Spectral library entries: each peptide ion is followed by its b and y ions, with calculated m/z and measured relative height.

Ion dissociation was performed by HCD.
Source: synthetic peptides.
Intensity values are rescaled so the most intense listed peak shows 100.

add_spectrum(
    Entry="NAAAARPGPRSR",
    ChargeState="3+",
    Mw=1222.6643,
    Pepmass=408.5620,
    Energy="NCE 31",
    mz=[175.119, 186.087, 257.124, 335.193, 484.281, 519.799, 525.284, 555.318, 652.353],
    rel_int=[22, 38, 19, 29, 53, 100, 24, 31, 21],
    label=["y1", "b2", "b3", "y6(2+)", "y9(2+)", "y10(2+)", "b11(2+)", "y11(2+)", "b7"]
)

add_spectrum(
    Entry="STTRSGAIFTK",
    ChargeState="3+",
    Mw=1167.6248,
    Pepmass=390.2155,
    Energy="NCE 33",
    mz=[147.113, 189.087, 248.160, 395.229, 440.256, 446.236, 490.780, 508.313, 541.304, 590.289, 661.326, 723.404, 774.410],
    rel_int=[92, 23, 100, 71, 5, 6, 75, 11, 28, 12, 41, 6, 8],
    label=["y1", "b2", "y2", "y3", "y8(2+)", "b4", "y9(2+)", "y4", "y10(2+)", "b6", "b7", "y7", "b8"]
)

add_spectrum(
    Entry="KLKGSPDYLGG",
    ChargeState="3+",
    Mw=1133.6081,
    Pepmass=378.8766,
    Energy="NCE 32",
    mz=[133.061, 242.186, 363.711, 370.281, 445.243, 514.335, 726.414, 889.478],
    rel_int=[100, 9, 28, 6, 10, 14, 57, 30],
    label=["y2", "b2", "b7(2+)", "b3", "b8(2+)", "b5", "b7", "b8"]
)

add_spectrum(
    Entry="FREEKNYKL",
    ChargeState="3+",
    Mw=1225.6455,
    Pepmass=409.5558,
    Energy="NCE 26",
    mz=[132.102, 212.134, 260.197, 269.155, 281.635, 304.177, 333.203, 345.682, 397.724, 402.704, 423.260, 433.219, 484.235, 537.303, 548.283, 562.262, 665.398, 690.357, 804.400, 967.463],
    rel_int=[48, 1, 20, 2, 2, 12, 9, 9, 15, 30, 18, 39, 32, 37, 100, 54, 3, 28, 13, 17],
    label=["y1", "y3(2+)", "y2", "y4(2+)", "b4(2+)", "b2", "y5(2+)", "b5(2+)", "y6(2+)", "b6(2+)", "y3", "b3", "b7(2+)", "y4", "b8(2+)", "b4", "y5", "b5", "b6", "b7"]
)

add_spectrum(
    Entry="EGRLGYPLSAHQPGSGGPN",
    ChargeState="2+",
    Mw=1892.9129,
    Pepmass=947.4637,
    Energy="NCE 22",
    mz=[230.114, 287.135, 456.257, 585.263, 655.336, 676.341, 713.321, 775.889, 804.400, 832.911, 850.380, 881.437, 882.942, 921.417, 1008.449, 1044.547, 1181.606, 1218.586, 1309.665, 1551.755],
    rel_int=[10, 5, 5, 100, 5, 23, 11, 11, 6, 21, 5, 6, 12, 5, 7, 10, 22, 17, 93, 5],
    label=["y2", "y3", "b4", "y7", "b12(2+)", "b6", "y8", "b15(2+)", "b16(2+)", "b17(2+)", "y9", "b18(2+)", "y18(2+)", "y10", "y11", "b10", "b11", "y13", "b12", "y16"]
)

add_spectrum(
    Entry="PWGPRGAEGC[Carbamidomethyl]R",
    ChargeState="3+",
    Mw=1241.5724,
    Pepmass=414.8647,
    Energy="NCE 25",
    mz=[175.119, 284.139, 297.661, 341.161, 392.171, 426.212, 451.717, 480.227, 521.214, 573.267, 649.272],
    rel_int=[1, 7, 1, 1, 3, 1, 4, 79, 1, 100, 1],
    label=["y1", "b2", "b5(2+)", "b3", "y3", "b8(2+)", "y8(2+)", "y9(2+)", "y4", "y10(2+)", "y6"]
)

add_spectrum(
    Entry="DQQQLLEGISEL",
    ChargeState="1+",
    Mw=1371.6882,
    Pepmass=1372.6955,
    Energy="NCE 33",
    mz=[244.093, 261.145, 348.177, 372.151, 500.210, 518.282, 613.294, 647.325, 726.378, 760.409, 855.421, 873.493, 912.442, 1025.526],
    rel_int=[29, 1, 6, 42, 82, 2, 100, 4, 28, 3, 12, 1, 20, 6],
    label=["b2", "y2", "y3", "b3", "b4", "y5", "b5", "y6", "b6", "y7", "b7", "y8", "b8", "b9"]
)

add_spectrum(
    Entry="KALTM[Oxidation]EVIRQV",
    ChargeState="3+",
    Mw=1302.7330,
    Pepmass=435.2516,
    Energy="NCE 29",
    mz=[118.086, 200.139, 246.145, 258.169, 281.157, 307.703, 313.223, 345.678, 402.246, 414.271, 445.742, 496.266, 515.330, 529.805, 561.307, 593.834, 614.398, 690.349, 743.441, 789.417],
    rel_int=[2, 1, 1, 2, 5, 1, 6, 8, 26, 14, 1, 1, 100, 3, 12, 4, 21, 30, 18, 4],
    label=["y1", "b2", "y2", "y4(2+)", "b5(2+)", "y5(2+)", "b3", "b6(2+)", "y3", "b4", "y7(2+)", "y8(2+)", "y4", "b9(2+)", "b5", "b10(2+)", "y5", "b6", "y6", "b7"]
)

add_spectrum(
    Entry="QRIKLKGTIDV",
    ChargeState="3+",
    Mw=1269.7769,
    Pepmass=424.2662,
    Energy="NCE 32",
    mz=[118.086, 233.113, 285.167, 320.219, 384.266, 398.251, 412.777, 437.274, 463.301, 493.816, 519.843, 526.346, 577.356, 632.361, 639.430, 745.445, 767.525, 824.547, 925.594],
    rel_int=[100, 57, 19, 6, 30, 12, 12, 3, 64, 2, 52, 29, 67, 3, 26, 2, 38, 8, 5],
    label=["y1", "y2", "b2", "b5(2+)", "b6(2+)", "b3", "b7(2+)", "y8(2+)", "b8(2+)", "y9(2+)", "b9(2+)", "b4", "b10(2+)", "y6", "b5", "y7", "b6", "b7", "b8"]
)

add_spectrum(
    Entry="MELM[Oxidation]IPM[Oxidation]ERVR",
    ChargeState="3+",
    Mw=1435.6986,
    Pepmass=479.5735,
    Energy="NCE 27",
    mz=[175.119, 261.090, 374.174, 402.213, 430.288, 458.755, 521.210, 532.273, 559.331, 588.815, 653.336, 803.419],
    rel_int=[4, 40, 6, 27, 1, 23, 4, 36, 1, 100, 56, 3],
    label=["y1", "b2", "b3", "y6(2+)", "y3", "y7(2+)", "b4", "y8(2+)", "y4", "y9(2+)", "y10(2+)", "y6"]
)

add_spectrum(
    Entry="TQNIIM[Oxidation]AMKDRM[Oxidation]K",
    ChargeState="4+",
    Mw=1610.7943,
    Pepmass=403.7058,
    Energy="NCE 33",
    mz=[147.113, 230.114, 283.142, 294.148, 344.156, 347.189, 412.710, 440.225, 448.228, 450.249, 457.241, 489.237, 521.746, 565.276, 578.288, 634.830, 693.371, 824.412, 895.449],
    rel_int=[100, 53, 8, 11, 42, 7, 12, 7, 24, 15, 23, 9, 25, 21, 22, 5, 34, 9, 6],
    label=["y1", "b2", "y4(2+)", "y2", "b3", "y5(2+)", "y6(2+)", "b11(3+)", "y7(2+)", "y3", "b4", "b12(3+)", "y8(2+)", "y4", "y9(2+)", "y10(2+)", "y5", "y6", "y7"]
)